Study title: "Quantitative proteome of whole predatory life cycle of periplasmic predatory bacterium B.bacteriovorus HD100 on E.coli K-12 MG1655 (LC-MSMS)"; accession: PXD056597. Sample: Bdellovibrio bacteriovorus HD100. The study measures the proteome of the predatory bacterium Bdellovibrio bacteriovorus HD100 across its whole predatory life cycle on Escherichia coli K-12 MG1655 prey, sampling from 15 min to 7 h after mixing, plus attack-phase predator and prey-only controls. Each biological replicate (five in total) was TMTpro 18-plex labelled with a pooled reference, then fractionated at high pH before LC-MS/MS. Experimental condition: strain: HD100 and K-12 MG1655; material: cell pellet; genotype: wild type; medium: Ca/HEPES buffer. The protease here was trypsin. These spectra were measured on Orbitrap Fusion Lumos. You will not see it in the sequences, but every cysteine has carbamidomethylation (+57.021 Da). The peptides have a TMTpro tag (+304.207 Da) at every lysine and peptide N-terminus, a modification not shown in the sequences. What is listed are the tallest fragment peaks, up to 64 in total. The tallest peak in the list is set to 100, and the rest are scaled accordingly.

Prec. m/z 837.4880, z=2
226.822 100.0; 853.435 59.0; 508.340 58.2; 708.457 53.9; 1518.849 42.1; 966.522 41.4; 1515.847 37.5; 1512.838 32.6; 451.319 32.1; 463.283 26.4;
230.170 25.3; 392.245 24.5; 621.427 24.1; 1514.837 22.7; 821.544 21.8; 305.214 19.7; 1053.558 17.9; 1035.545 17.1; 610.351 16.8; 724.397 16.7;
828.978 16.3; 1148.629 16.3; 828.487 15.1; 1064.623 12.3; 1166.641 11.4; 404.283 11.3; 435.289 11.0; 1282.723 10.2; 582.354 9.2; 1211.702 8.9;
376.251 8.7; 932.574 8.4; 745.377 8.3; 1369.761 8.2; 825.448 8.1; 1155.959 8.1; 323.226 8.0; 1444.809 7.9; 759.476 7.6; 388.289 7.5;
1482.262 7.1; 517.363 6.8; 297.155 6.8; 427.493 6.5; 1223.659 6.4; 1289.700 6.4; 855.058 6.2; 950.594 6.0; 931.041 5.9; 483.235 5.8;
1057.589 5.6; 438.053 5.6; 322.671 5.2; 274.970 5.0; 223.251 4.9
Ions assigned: y1 +K (451.319); y2 +G (508.340); y3 +L (621.427); y4 +S (708.457); y5 +I (821.544); y6 +E (950.594); y7 +N (1064.623); y8 +F (1211.702); y9 +A (1282.723); b1 +S (392.245); b2 +A (463.283); b3 +F (610.351); b4 +N (724.397); b5 +E (853.435); b6 +I (966.522); b7 +S (1053.558); b8 +L (1166.641); b9 +G (1223.659); y6-H2O (932.574); b7-H2O (1035.545); b8-H2O (1148.629); a2 (435.289); a3 (582.354); a5 (825.448); precursor-H2O++ (828.487); precursor-NH3++ (828.978); cleaved tag (305.214)
Ranking:
1. SAFNEISLGK 0.99
Modifications: only the fixed ones | Calculated mass: 1672.9645 Da | Precursor error: -1.8 ppm | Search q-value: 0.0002 | Taxon: Bdellovibrio bacteriovorus